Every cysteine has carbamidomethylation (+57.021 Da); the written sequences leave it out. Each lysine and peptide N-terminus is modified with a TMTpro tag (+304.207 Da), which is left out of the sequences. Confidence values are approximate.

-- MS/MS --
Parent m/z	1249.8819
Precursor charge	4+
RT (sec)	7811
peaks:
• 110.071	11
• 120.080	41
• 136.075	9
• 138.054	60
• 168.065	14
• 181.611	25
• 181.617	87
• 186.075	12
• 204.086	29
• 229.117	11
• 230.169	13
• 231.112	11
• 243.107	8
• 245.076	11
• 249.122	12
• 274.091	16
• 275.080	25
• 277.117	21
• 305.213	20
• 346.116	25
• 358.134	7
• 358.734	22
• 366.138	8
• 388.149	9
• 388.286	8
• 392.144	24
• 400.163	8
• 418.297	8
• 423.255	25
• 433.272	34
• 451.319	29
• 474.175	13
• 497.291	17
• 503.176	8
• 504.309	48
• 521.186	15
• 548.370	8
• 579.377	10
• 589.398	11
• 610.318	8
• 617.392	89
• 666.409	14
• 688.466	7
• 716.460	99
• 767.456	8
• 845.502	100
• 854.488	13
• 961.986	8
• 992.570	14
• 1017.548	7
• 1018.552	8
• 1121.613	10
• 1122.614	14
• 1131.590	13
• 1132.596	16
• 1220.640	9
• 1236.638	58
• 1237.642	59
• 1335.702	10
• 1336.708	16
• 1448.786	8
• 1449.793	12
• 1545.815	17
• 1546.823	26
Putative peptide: QALVEFEDVLGACNAVNYAADNQIYIAGHPAFVNYSTSQK, highly likely, 90%
Precursor error: -0.3 ppm
Share of listed intensity explained: 68%
Cleavages seen: 18 of 39
From protein: Heterogeneous nuclear ribonucleoprotein L (HNRNPL, P14866)
Location: 139-178
Taxon: Homo sapiens
Residues whose order the peaks leave open: G11-H29, P30-V33
Peak assignments: immonium H = 110.071, immonium F = 120.080, immonium Y = 136.075, int(VE) = 229.117, int(NQ) = 243.107, int(ED) = 245.076, int(EF-CO) = 249.122, int(CN) = 275.080, int(EF) = 277.117, tag ion = 305.213, int(ACN) = 346.116, int(DNQ) = 358.134, int(FED) = 392.144, b_1 = 433.272, y_1 = 451.319, b_2 = 504.309, int(EFED) = 521.186, y_2 = 579.377, a_3 = 589.398, b_3 = 617.392, y_3 = 666.409, a_4 = 688.466, b_4 = 716.460, y_4 = 767.456, b_5 = 845.502, y_5 = 854.488, b_6 = 992.570, y_6 = 1017.548, y_6 M+1 = 1018.552, b_7 = 1121.613, y_7 = 1131.590, y_7 M+1 = 1132.596, b_8 = 1236.638, b_8 M+1 = 1237.642, b_9 = 1335.702, b_10 = 1448.786, b_10 M+1 = 1449.793, y_11 = 1545.815, y_11 M+1 = 1546.823

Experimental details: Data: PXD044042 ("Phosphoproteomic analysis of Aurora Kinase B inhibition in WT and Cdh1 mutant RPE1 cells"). The sample under study is from Homo sapiens. Proteolysis was carried out with trypsin. Mass spectrometer Orbitrap Eclipse, fragmentation HCD.